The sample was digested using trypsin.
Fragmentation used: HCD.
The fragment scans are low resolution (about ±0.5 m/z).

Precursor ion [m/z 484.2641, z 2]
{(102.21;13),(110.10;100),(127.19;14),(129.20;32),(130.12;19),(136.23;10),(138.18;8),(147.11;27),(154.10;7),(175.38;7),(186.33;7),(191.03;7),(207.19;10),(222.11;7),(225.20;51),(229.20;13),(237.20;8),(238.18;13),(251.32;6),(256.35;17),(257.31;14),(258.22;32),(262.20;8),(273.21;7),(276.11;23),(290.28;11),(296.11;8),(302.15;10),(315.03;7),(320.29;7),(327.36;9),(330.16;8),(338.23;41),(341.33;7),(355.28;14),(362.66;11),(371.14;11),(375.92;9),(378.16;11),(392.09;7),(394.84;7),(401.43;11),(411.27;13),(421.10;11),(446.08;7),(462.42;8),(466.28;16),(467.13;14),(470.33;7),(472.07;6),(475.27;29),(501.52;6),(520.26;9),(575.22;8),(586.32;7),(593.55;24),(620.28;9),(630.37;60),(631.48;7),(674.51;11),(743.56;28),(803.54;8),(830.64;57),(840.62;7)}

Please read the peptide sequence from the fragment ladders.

The neutral mass calculated from the precursor m/z 484.2641 and charge 2+ is 966.514 Da.

The y ladder begins at 19.018 (water plus a proton) and is read from the C-terminus:
y1 147.11: +128.09 = K/Q
y2 276.11: +129.00 = E
y? 630.37: +354.26 = a gap (residues unknown)
y? 743.56: +113.19 = L/I
y? 830.64: +87.08 = S
From the final y ion to the full peptide (MH+): 136.88 = H

The b series is read from the N-terminus and starts from a proton (1.007):
b2 225.20: +224.19 = a gap that could be H + S
b3 338.23: +113.03 = L/I
b? 593.55: +255.32 = a gap that could be R + V
The whole peptide (MH+ - H2O) lies 355.96 above the last b ion, matching a gap (residues unknown)

The complement of y 276.11 lies 98.87 from b 593.55: V

What the steps support is HSL{255.32}VE(K/Q); they leave the rest open. L is written for L/I.

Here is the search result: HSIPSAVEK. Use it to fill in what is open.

255.32 Da is PSA, whose residues add up to 255.122.
Peptide mass: 966.513 Da (calculated).

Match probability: 99%
Fragment ions: [(630.37, "y6"), (830.64, "y8"), (225.20, "b2"), (338.23, "b3"), (258.22, "y2-H2O or y5-H2O(2+)"), (129.20, "y1-H2O"), (475.27, "precursor-H2O(2+)"), (743.56, "y7"), (147.11, "y1"), (593.55, "b6"), (276.11, "y2"), (674.51, "b7-H2O"), (207.19, "b2-H2O"), (575.22, "b6-H2O"), (803.54, "b8-H2O"), (631.48, "y6 iso1"), (320.29, "b3-H2O")]